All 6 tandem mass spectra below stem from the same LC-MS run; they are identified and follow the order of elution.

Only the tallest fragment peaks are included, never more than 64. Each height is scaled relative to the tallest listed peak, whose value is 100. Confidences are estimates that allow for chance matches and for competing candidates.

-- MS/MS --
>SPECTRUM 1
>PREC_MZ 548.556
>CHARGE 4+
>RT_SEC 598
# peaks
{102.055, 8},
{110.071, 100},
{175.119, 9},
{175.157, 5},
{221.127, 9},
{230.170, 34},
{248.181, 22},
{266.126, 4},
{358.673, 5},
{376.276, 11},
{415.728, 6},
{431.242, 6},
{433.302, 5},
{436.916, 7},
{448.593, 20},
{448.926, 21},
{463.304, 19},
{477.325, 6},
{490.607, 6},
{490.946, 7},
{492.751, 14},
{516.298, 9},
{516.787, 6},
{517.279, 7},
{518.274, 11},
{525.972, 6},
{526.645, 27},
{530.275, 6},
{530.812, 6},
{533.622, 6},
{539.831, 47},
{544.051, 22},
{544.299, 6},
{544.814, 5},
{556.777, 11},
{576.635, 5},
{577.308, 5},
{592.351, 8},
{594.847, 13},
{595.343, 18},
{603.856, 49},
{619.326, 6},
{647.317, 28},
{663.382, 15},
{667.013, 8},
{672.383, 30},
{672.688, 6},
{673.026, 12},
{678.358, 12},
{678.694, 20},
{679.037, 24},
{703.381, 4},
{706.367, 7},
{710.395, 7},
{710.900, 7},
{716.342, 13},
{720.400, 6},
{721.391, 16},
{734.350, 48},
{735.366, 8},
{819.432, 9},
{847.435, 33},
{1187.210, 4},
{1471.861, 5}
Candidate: (+229.16)-NSSESLHQK(+229.16)EESK(+229.16) isolated at M+1, 99%
Order not fixed by the main ion series: N1-S2
Assignments: 102.055 [immonium E], 110.071 [immonium H], 230.170 [intact tag], 266.126 [internal HQ], 376.276 [y1+], 431.242 [b2+], 448.593 [y7+++], 448.926 [y7+++ M+1], 463.304 [y2+], 490.607 [b9+++], 490.946 [b9+++ M+1], 492.751 [b7++], 518.274 [b3+], 533.622 [b10+++], 539.831 [y5++], 544.051 [precursor-NH3++++], 544.299 [precursor-NH3++++ M+1], 556.777 [b8++], 576.635 [b11+++], 592.351 [y3+], 594.847 [y6-H2O++], 595.343 [y6-NH3++], 603.856 [y6++], 619.326 [a4+], 647.317 [b4+], 663.382 [y7-H2O++], 672.383 [y7++], 703.381 [y4-H2O+], 716.342 [b5-H2O+], 721.391 [y4+], 734.350 [b5+], 847.435 [b6+]

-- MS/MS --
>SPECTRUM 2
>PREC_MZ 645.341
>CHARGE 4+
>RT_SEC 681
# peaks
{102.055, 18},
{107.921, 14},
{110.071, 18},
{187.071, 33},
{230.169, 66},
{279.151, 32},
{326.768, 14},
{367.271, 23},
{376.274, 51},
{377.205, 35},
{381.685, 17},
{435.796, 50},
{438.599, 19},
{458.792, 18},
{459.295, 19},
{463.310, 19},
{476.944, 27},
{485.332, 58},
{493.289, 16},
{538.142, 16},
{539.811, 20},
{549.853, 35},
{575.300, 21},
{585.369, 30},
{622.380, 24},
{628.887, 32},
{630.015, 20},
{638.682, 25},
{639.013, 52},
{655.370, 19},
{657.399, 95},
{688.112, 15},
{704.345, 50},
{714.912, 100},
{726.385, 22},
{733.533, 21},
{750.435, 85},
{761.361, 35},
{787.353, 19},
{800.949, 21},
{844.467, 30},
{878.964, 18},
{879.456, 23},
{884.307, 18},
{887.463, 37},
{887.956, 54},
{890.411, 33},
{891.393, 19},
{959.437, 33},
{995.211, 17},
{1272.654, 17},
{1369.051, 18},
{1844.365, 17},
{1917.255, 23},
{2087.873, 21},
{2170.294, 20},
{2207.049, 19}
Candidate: (+229.16)-M(+15.99)PTEGESTADGSAEVHK(+229.16)K(+229.16) isolated at M+1, 99%
Order not fixed by the main ion series: P2-T3
Assignments: 102.055 [immonium E], 110.071 [immonium H], 187.071 [internal EG], 230.169 [intact tag], 367.271 [y2++], 376.274 [y1+], 377.205 [b1+], 435.796 [y3++], 438.599 [y8+++], 476.944 [y9+++], 485.332 [y4++], 549.853 [y5++], 575.300 [b3+], 585.369 [y6++], 628.887 [y7++], 657.399 [y8++], 704.345 [b4+], 714.912 [y9++], 733.533 [y2+], 750.435 [y10++], 761.361 [b5+], 800.949 [y11++], 844.467 [y12++], 890.411 [b6+], 959.437 [b7-H2O+]

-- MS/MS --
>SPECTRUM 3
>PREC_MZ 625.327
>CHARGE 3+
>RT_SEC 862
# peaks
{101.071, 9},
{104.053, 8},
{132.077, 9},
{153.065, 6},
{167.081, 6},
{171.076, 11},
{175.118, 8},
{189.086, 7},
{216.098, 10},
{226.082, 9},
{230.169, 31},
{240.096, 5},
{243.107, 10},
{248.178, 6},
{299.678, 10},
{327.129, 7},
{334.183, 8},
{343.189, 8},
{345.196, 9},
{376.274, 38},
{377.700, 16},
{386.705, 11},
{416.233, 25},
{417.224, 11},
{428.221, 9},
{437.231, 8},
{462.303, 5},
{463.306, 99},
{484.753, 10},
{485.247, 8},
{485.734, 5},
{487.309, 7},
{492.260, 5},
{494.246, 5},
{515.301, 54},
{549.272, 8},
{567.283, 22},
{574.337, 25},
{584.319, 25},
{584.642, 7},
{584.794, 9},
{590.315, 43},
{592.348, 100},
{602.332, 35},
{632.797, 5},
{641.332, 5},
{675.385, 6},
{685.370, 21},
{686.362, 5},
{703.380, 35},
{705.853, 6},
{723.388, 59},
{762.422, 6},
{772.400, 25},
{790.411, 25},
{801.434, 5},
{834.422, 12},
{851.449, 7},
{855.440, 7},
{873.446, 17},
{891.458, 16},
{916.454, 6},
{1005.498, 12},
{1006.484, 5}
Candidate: (+229.16)-DAVSTSTNQM(+15.99)ESK(+229.16) isolated at M+2, 90%
Order not fixed by the main ion series: Q9-M10
Assignments: 101.071 [immonium Q], 104.053 [immonium M], 171.076 [internal ST-H2O], 189.086 [internal ST], 216.098 [internal TN], 230.169 [intact tag], 243.107 [internal NQ], 345.196 [b1+], 376.274 [y1+], 416.233 [b2+], 463.306 [y2+], 487.309 [a3+], 515.301 [b3+], 574.337 [y3-H2O+], 584.319 [b4-H2O+], 592.348 [y3+], 602.332 [b4+], 675.385 [a5+], 685.370 [b5-H2O+], 703.380 [b5+], 762.422 [a6+], 772.400 [b6-H2O+], 790.411 [b6+], 873.446 [b7-H2O+], 891.458 [b7+], 1005.498 [b8+]

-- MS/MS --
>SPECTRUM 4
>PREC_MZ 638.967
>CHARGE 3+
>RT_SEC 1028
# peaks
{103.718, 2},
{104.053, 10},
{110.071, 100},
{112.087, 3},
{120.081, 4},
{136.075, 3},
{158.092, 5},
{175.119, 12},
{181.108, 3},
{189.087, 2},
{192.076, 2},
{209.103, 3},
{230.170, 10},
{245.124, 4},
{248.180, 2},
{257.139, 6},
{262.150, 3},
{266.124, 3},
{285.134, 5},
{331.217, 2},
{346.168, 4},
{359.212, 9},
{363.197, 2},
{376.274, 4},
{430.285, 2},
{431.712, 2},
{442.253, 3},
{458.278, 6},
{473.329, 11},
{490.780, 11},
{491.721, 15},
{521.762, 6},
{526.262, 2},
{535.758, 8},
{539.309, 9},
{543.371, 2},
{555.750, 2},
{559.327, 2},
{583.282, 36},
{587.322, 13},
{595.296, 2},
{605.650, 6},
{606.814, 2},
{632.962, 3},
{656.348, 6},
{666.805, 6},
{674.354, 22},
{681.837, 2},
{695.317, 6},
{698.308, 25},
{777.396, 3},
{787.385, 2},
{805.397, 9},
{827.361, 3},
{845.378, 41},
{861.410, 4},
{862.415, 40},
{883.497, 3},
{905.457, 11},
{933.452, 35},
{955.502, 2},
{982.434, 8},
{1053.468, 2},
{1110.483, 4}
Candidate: (+229.16)-EVESMGAHFN(+0.98)GYTSR, 99%
Order not fixed by the main ion series: none
Assignments: 104.053 [immonium M], 110.071 [immonium H], 112.087 [immonium R-NH3], 120.081 [immonium F], 136.075 [immonium Y], 158.092 [y1-NH3+], 175.119 [y1+], 181.108 [internal AH-CO], 189.087 [internal TS], 209.103 [internal AH], 230.170 [intact tag], 245.124 [y2-NH3+], 257.139 [internal HF-CO], 262.150 [y2+], 266.124 [internal GAH], 285.134 [internal HF], 331.217 [a1+], 346.168 [y3-NH3+], 359.212 [b1+], 363.197 [y3+], 430.285 [a2+], 458.278 [b2+], 491.721 [y8++], 526.262 [y4+], 535.758 [b8++], 555.750 [y10++], 559.327 [a3+], 583.282 [y5+], 587.322 [b3+], 632.962 [precursor-H2O+++], 656.348 [b4-H2O+], 666.805 [b10++], 674.354 [b4+], 695.317 [b11++], 698.308 [y6+], 777.396 [a5+], 787.385 [b5-H2O+], 805.397 [b5+], 845.378 [y7+], 862.415 [b6+], 905.457 [a7+], 933.452 [b7+], 982.434 [y8+], 1053.468 [y9+], 1110.483 [y10+]

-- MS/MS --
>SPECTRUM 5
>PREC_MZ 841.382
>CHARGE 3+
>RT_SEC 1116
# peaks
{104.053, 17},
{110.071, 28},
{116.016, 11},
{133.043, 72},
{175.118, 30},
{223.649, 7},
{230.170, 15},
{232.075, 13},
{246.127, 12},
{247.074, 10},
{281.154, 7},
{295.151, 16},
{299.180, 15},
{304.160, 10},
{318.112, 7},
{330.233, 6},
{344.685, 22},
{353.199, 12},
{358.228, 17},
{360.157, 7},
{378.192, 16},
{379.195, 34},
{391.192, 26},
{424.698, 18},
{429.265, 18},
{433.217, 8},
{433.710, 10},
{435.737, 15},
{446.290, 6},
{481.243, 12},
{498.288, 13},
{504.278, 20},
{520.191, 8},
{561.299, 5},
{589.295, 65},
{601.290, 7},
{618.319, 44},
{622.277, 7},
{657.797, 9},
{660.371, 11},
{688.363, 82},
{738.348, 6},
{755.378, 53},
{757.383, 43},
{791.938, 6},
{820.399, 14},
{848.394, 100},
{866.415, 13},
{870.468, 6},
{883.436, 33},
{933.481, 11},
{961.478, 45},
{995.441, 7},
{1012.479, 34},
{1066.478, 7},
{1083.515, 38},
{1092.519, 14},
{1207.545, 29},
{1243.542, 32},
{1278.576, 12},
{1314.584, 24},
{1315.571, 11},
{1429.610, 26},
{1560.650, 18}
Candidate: (+229.16)-QAC(+57.02)VC(+57.02)IMDAC(+57.02)AEQHNLSER isolated at M+1, 99%
Order not fixed by the main ion series: none
Assignments: 104.053 [immonium M], 110.071 [immonium H], 133.043 [immonium C(cam)], 175.118 [y1+], 230.170 [intact tag], 232.075 [internal AC(+57.02)], 247.074 [internal MD], 304.160 [y2+], 318.112 [internal MDA], 330.233 [a1+], 358.228 [b1+], 360.157 [internal IMD], 378.192 [y6++], 391.192 [y3+], 429.265 [b2+], 433.217 [y7-H2O++], 433.710 [y7-NH3++], 504.278 [y4+], 520.191 [internal C(+57.02)IMD], 561.299 [a3+], 589.295 [b3+], 601.290 [y5-NH3+], 618.319 [y5+], 622.277 [y10++], 657.797 [y11++], 660.371 [a4+], 688.363 [b4+], 738.348 [y6-NH3+], 755.378 [y6+], 820.399 [a5+], 848.394 [b5+], 866.415 [y7-NH3+], 883.436 [y7+], 933.481 [a6+], 961.478 [b6+], 1012.479 [y8+], 1083.515 [y9+], 1092.519 [b7+], 1207.545 [b8+], 1243.542 [y10+], 1278.576 [b9+], 1314.584 [y11+], 1429.610 [y12+], 1560.650 [y13+]

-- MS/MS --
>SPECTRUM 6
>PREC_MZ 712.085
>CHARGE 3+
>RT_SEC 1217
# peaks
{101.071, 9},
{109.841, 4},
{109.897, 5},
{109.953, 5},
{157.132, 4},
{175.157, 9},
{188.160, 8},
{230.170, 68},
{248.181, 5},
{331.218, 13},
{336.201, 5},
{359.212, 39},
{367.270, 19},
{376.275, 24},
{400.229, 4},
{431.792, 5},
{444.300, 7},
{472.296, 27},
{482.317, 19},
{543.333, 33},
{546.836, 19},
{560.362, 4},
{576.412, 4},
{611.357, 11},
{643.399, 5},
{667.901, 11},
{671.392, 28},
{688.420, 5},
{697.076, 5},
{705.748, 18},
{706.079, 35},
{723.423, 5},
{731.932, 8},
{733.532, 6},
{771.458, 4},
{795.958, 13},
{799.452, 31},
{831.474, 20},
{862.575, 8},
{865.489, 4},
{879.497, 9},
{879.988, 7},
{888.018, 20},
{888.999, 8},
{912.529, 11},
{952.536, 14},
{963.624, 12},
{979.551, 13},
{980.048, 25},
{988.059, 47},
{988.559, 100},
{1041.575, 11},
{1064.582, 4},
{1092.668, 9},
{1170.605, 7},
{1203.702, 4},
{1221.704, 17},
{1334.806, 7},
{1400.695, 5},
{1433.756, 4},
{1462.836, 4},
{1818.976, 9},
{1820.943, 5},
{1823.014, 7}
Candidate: (+229.16)-ELAQQIEETEK(+229.16)K(+229.16) isolated at M+1, 99%
Order not fixed by the main ion series: none
Assignments: 101.071 [immonium Q], 230.170 [intact tag], 331.218 [a1+], 359.212 [b1+], 367.270 [y2++], 376.275 [y1+], 431.792 [y3++], 444.300 [a2+], 472.296 [b2+], 482.317 [y4++], 543.333 [b3+], 546.836 [y5++], 611.357 [y6++], 643.399 [a4+], 667.901 [y7++], 671.392 [b4+], 705.748 [precursor-H2O+++], 706.079 [precursor-NH3+++], 723.423 [y8-NH3++], 731.932 [y8++], 733.532 [y2+], 771.458 [a5+], 795.958 [y9++], 799.452 [b5+], 831.474 [y10++], 862.575 [y3+], 879.497 [b11++], 888.018 [y11++], 912.529 [b6+], 963.624 [y4+], 1041.575 [b7+], 1092.668 [y5+], 1170.605 [b8+], 1203.702 [y6-H2O+], 1221.704 [y6+], 1334.806 [y7+], 1400.695 [b10+], 1462.836 [y8+]

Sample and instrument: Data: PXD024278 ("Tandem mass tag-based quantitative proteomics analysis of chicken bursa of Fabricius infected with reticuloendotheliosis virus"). The sample was sourced from Gallus gallus. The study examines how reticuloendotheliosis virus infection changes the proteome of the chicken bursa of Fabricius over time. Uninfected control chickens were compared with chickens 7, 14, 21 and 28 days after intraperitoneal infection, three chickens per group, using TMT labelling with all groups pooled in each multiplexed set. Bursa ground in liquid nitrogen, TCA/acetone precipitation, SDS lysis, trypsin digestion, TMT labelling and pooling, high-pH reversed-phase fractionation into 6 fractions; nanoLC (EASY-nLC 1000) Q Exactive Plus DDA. Recorded for this sample: strain: specific-pathogen-free chicken; material: bursa of Fabricius; fraction: 5. Proteins were proteolysed with trypsin. Mass spectrometer Q Exactive Plus, fragmentation HCD.